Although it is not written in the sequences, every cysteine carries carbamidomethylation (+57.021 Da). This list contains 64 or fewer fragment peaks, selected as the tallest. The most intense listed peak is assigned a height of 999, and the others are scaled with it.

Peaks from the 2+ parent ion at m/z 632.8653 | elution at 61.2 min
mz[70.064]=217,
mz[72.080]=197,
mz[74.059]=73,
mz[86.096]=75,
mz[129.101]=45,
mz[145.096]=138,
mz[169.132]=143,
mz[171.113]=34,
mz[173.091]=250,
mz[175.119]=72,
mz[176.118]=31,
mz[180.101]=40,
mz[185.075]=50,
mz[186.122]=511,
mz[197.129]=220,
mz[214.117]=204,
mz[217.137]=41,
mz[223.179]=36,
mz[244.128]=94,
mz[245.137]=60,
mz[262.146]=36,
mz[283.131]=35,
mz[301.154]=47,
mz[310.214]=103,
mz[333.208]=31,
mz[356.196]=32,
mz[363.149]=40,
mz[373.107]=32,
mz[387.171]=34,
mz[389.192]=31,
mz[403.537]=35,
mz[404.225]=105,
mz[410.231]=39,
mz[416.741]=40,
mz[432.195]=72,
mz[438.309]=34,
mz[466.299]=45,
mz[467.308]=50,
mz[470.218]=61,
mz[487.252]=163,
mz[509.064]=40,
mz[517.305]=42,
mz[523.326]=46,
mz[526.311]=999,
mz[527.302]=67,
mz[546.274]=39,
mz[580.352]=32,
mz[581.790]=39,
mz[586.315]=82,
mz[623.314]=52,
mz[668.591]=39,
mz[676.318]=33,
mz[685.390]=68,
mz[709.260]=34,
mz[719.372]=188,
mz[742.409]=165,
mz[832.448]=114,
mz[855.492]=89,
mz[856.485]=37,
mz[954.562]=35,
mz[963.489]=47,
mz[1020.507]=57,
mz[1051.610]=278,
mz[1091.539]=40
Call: NVPVLGVVPNEK
Posterior probability: 99%
Calculated monoisotopic mass: 1263.7187 Da
Explained intensity: 62%
Bonds covered: 7 of 11
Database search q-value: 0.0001
Organism: Haloferax mediterranei
Neutral mass: 1263.716 Da
Order taken from the database: N1-V2, P9-K12
Peak annotations:
  487.252 y4
  586.315 y5
  685.390 y6
  742.409 y7
  855.492 y8
  954.562 y9
  1051.610 y10
  526.311 y10^2
  214.117 b2
  523.326 b5
  580.352 b6
  129.101 y1-18
  470.218 y4-17
  517.305 y10-18^2
  186.122 a2
  169.132 VP-28 internal
  171.113 LG internal
  197.129 VP internal
  310.214 PVL internal
  466.299 PVLGV internal
  70.064 imm. P
  72.080 imm. V
  86.096 imm. L/I

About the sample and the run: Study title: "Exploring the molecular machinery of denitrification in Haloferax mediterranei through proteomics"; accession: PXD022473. The analysed material came from Haloferax mediterranei ATCC 33500. Conditions of this sample: strain: R-4 (ATCC 33500); material: membrane fraction (detergent micelles); genotype: wild type; treatment: anaerobic with 50 mM nitrate (denitrifying); time: 6 days anaerobic incubation; medium: 20% salt water with 0.5% yeast extract; extract: Triton X-100 solubilised membrane proteins; method: reversed-phase peptide LC, positive ESI QTOF, Auto MS/MS. Proteins were cut into peptides with trypsin. The fragments were produced by CID.